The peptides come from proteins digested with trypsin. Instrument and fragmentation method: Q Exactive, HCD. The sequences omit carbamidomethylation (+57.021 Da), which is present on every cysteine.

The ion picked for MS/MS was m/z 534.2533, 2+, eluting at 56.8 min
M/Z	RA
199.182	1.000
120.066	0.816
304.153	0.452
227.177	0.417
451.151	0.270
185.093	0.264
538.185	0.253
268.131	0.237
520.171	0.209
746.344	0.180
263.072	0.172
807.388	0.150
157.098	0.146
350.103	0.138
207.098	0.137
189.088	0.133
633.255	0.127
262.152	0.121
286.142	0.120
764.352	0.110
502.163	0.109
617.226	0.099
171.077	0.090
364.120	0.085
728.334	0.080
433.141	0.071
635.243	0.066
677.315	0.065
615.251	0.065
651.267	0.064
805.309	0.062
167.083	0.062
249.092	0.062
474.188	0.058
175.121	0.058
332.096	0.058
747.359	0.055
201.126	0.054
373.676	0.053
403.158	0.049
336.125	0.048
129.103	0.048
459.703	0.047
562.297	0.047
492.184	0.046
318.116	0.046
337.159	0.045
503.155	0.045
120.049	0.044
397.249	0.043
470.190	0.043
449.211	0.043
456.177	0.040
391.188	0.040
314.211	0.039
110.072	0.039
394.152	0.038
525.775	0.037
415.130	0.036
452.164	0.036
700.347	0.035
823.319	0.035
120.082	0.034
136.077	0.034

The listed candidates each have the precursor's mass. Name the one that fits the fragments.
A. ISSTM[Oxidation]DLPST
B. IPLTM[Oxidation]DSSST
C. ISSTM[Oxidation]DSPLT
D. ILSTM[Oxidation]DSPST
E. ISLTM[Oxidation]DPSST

D: ILSTM[Oxidation]DSPST.

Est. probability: 99%
Fragment assignments: 120.066 is y1 | 157.098 is internal SP-CO | 167.083 is internal SP-H2O | 185.093 is internal SP | 189.088 is y2-H2O | 199.182 is a2 | 201.126 is internal LS | 207.098 is y2 | 227.177 is b2 | 249.092 is internal TM[Oxidation] | 263.072 is internal M[Oxidation]D | 286.142 is y3-H2O | 304.153 is y3 | 314.211 is b3 | 318.116 is internal STM[Oxidation]-H2O | 332.096 is internal M[Oxidation]DS-H2O | 336.125 is internal STM[Oxidation] | 350.103 is internal M[Oxidation]DS | 364.120 is internal TM[Oxidation]D | 391.188 is y4 | 397.249 is b4-H2O | 449.211 is internal LSTM[Oxidation] | 451.151 is internal STM[Oxidation]D | 562.297 is b5 | 635.243 is y6-H2O | 677.315 is b6 | 746.344 is b7-H2O | 764.352 is b7 | 823.319 is y8-H2O